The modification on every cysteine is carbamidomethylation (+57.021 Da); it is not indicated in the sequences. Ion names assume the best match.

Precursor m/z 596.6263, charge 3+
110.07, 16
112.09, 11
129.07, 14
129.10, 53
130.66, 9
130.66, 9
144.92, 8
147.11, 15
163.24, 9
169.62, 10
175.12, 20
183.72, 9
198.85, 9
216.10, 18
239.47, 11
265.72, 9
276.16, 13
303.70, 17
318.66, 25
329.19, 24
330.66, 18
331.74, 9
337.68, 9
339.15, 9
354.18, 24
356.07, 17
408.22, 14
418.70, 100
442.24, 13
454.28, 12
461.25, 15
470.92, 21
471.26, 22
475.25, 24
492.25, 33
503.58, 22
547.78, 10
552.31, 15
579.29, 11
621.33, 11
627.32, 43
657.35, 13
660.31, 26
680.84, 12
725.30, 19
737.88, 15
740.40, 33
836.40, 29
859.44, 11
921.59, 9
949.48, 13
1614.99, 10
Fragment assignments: no assignments
Rank 1: none found
Observed mass: 1786.857 Da

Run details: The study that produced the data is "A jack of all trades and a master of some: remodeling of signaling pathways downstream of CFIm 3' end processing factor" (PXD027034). The sample was sourced from Homo sapiens. Experimental condition: material: cultured cells (cell line). Measured on Q Exactive HF.